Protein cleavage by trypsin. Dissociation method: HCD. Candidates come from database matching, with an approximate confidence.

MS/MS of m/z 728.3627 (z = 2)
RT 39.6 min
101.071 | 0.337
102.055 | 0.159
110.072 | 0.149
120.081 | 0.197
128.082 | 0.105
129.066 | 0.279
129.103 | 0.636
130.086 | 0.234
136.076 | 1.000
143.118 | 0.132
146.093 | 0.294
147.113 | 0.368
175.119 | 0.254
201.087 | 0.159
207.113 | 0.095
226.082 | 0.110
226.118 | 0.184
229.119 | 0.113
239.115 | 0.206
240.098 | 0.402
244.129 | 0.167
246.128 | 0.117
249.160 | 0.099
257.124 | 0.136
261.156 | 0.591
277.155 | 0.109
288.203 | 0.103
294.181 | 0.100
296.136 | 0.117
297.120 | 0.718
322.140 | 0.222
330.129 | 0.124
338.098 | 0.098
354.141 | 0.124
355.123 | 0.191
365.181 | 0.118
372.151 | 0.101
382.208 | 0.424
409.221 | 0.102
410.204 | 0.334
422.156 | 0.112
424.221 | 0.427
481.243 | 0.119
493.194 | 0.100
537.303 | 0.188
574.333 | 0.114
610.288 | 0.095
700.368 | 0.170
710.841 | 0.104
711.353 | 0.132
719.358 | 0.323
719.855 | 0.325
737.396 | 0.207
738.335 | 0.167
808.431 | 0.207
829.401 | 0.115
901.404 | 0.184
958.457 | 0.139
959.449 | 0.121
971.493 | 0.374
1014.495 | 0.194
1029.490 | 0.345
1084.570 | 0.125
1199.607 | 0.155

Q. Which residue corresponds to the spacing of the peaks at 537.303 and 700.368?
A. Gap 163.065: tyrosine (Y), residue mass 163.063.

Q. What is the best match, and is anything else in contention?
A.
1. QQGLAEEYLYNK (very strong)

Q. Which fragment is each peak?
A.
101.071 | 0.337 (a1)
102.055 | 0.159 (immonium E)
110.072 | 0.149 (none)
120.081 | 0.197 (none)
128.082 | 0.105 (none)
129.066 | 0.279 (none)
129.103 | 0.636 (y1-H2O)
130.086 | 0.234 (y1-NH3)
136.076 | 1.000 (immonium Y)
143.118 | 0.132 (none)
146.093 | 0.294 (none)
147.113 | 0.368 (y1)
175.119 | 0.254 (none)
201.087 | 0.159 (int(AE))
207.113 | 0.095 (none)
226.082 | 0.110 (none)
226.118 | 0.184 (none)
229.119 | 0.113 (none)
239.115 | 0.206 (b2-H2O)
240.098 | 0.402 (b2-NH3)
244.129 | 0.167 (y2-NH3)
246.128 | 0.117 (none)
249.160 | 0.099 (int(YL-CO))
257.124 | 0.136 (b2)
261.156 | 0.591 (y2)
277.155 | 0.109 (int(YL))
288.203 | 0.103 (none)
294.181 | 0.100 (none)
296.136 | 0.117 (b3-H2O)
297.120 | 0.718 (b3-NH3)
322.140 | 0.222 (none)
330.129 | 0.124 (int(AEE))
338.098 | 0.098 (none)
354.141 | 0.124 (none)
355.123 | 0.191 (none)
365.181 | 0.118 (none)
372.151 | 0.101 (none)
382.208 | 0.424 (none)
409.221 | 0.102 (b4-H2O)
410.204 | 0.334 (b4-NH3)
422.156 | 0.112 (int(EEY))
424.221 | 0.427 (y3)
481.243 | 0.119 (b5-NH3)
493.194 | 0.100 (int(AEEY))
537.303 | 0.188 (y4)
574.333 | 0.114 (none)
610.288 | 0.095 (b6-NH3)
700.368 | 0.170 (y5)
710.841 | 0.104 (none)
711.353 | 0.132 (none)
719.358 | 0.323 (precursor-H2O^2)
719.855 | 0.325 (precursor-NH3^2)
737.396 | 0.207 (none)
738.335 | 0.167 (b7-H2O)
808.431 | 0.207 (none)
829.401 | 0.115 (y6)
901.404 | 0.184 (b8-H2O)
958.457 | 0.139 (y7)
959.449 | 0.121 (none)
971.493 | 0.374 (none)
1014.495 | 0.194 (b9-H2O)
1029.490 | 0.345 (y8)
1084.570 | 0.125 (none)
1199.607 | 0.155 (y10)

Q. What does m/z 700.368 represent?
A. Assignment for m/z 700.368: y5, i.e. the last 5 residues (YLYNK), charge 1+.

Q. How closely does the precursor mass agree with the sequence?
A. Using the theoretical m/z of 728.3594, one obtains an error of +4.6 ppm.

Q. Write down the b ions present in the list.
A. b2.

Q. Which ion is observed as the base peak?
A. The m/z 136.076 peak is immonium Y, meaning the immonium ion of tyrosine.